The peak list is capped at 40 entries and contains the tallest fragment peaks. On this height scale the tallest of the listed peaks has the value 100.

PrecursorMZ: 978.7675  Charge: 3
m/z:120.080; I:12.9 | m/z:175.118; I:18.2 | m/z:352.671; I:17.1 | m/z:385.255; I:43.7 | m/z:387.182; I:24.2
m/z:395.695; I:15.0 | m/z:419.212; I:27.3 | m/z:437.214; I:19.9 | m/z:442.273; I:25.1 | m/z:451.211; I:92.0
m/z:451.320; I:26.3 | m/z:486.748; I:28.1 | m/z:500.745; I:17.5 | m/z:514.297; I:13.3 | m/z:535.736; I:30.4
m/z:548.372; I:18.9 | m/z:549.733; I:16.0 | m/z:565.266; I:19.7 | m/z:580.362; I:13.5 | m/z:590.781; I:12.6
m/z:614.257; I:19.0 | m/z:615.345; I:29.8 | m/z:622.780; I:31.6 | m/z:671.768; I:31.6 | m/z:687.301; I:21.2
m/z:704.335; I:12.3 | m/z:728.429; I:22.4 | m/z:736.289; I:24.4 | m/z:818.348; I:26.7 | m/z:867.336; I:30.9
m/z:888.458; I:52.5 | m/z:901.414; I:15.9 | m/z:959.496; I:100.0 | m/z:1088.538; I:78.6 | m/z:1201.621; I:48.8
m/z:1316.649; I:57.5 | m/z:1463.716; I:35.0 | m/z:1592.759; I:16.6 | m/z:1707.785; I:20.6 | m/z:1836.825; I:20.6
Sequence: [TMTpro]-HM[Oxidation]DS[Phospho]QVEDEFDLEAC[Carbamidomethyl]LTEPLR (prob. 99%)
Formula: C114[13C]7H190N29[15N]2O47PS2
Monoisotopic mass: 2933.2785 Da
Precursor mass error: +0.7 ppm
Bond coverage: 16 of 20
Protein match: Histone RNA hairpin-binding protein (SLBP, Q14493)
Protein positions: 244-264
Measured neutral mass: 2933.281 Da
Peak labels:
m/z 120.080: immonium F
m/z 175.118: y1
m/z 352.671: b3^2+
m/z 385.255: y3
m/z 387.182: b4-H3PO4^2+
m/z 442.273: b1
m/z 451.211: b5-H3PO4^2+
m/z 500.745: b6-H3PO4^2+
m/z 514.297: y4
m/z 549.733: b6^2+
m/z 565.266: b7-H3PO4^2+
m/z 614.257: b7^2+
m/z 615.345: y5
m/z 622.780: b8-H3PO4^2+
m/z 671.768: b8^2+
m/z 687.301: b9-H3PO4^2+
m/z 704.335: b3
m/z 728.429: y6
m/z 736.289: b9^2+
m/z 818.348: b11-H3PO4^2+
m/z 867.336: b11^2+
m/z 888.458: y7
m/z 901.414: b5-H3PO4
m/z 959.496: y8
m/z 1088.538: y9
m/z 1201.621: y10
m/z 1316.649: y11
m/z 1463.716: y12
m/z 1592.759: y13
m/z 1707.785: y14
m/z 1836.825: y15

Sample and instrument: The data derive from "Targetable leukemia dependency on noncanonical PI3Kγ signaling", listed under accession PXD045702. The sample material stems from Homo sapiens. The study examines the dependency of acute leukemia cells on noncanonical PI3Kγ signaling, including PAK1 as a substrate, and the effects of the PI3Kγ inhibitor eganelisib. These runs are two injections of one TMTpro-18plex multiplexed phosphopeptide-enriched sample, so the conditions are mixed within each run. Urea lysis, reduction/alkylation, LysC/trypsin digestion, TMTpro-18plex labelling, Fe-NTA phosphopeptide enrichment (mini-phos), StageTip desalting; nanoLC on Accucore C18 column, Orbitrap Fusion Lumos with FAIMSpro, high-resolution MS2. Sample details: extract: phosphopeptide enrichment (Fe-NTA). The protein sample was treated with trypsin for digestion. Instrument = Orbitrap Fusion Lumos; fragmentation = HCD.